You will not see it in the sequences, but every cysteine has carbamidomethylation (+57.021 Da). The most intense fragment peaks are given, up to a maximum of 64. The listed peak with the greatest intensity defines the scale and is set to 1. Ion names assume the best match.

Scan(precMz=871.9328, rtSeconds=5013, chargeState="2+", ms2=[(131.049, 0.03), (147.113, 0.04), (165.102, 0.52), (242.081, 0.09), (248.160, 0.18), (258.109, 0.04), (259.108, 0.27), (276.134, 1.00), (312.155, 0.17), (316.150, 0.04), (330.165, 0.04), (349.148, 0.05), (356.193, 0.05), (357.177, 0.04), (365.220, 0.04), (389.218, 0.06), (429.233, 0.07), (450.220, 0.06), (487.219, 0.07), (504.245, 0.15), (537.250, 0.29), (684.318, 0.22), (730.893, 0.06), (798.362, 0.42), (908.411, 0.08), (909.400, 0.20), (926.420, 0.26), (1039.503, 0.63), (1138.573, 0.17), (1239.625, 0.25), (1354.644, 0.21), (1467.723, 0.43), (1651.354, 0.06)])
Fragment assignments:
ion	m/z
y(1) +K	147.11
y(2) +T	248.16
y(4) +SD	450.22
y(5) +S	537.25
y(6) +F	684.32
y(7) +N	798.36
y(8) +Q	926.42
y(9) +L	1039.50
y(10) +V	1138.57
y(11) +T	1239.63
y(12) +D	1354.64
y(13) +L	1467.72
b(2) +FQ	276.13
b(3) +L	389.22
b(4) +D	504.25
y(8)-18	908.41
y(8)-17	909.40
b(2)-17	259.11
b(4)-17	487.22
internal LDT-18	312.16
internal DTV	316.15
internal LDT	330.17
internal NFS	349.15
internal LQN	356.19
internal QLD	357.18
internal LDTV	429.23
Peptide matches:
#1 FQLDTVLQNFSSDTK: near certain
PTMs: none; Monoisotopic mass: 1741.8523 Da; Precursor mass error: -0.7 ppm; Matched intensity: 86%; Backbone bonds with an ion: 12 of 14; Taxon: Mus musculus; Neutral mass: 1741.851 Da; Residues the ladder does not order: F1-Q2, S12-D13

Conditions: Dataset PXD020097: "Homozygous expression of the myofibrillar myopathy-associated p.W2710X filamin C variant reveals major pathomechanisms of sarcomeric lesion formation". The sample derives from Mus musculus. The sample: material: soleus muscle fiber sarcoplasm, laser-microdissected; extract: tryptic digest. Protease: trypsin. Instrument used: Q Exactive.